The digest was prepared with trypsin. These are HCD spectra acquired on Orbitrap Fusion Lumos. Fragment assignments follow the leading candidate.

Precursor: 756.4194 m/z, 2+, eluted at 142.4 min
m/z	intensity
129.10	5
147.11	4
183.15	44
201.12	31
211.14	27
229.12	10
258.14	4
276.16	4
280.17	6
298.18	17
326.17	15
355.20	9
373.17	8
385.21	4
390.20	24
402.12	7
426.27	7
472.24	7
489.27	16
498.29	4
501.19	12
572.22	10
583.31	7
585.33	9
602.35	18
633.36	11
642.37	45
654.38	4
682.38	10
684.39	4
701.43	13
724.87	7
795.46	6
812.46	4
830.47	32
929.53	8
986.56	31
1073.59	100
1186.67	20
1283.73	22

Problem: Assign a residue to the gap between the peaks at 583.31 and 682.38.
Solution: It works out to 99.07, which fits valine (V) (residue mass 99.07).

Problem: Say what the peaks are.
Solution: 147.11 (y1); 276.16 (y2); 390.20 (y3); 489.27 (y4); 602.35 (y5); 701.43 (y6); 830.47 (y7); 929.53 (y8); 986.56 (y9); 1073.59 (y10); 1186.67 (y11); 1283.73 (y12); 642.37 (y12++); 229.12 (b2); 326.17 (b3); 583.31 (b6); 682.38 (b7); 129.10 (y1-H2O); 258.14 (y2-H2O); 373.17 (y3-NH3); 472.24 (y4-NH3); 585.33 (y5-NH3); 684.39 (y6-NH3); 812.46 (y7-H2O); 633.36 (y12-H2O++); 201.12 (a2); 298.18 (a3); 183.15 (LP-CO internal); 211.14 (LP internal); 355.20 (PLSG internal); 385.21 (GVEV internal); 426.27 (VLVN internal)

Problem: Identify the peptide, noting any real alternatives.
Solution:
#1 DLPLSGVEVLVNEK (near certain)

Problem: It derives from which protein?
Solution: Nicotinic receptor-associated protein 4 (nra-4, H2KYE0), residues 316 to 329.

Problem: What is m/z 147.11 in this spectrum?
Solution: m/z 147.11: y1, the last residue (K), charge 1+.

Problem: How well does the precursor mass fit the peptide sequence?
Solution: Computed m/z 756.4194, giving 0.0 ppm error.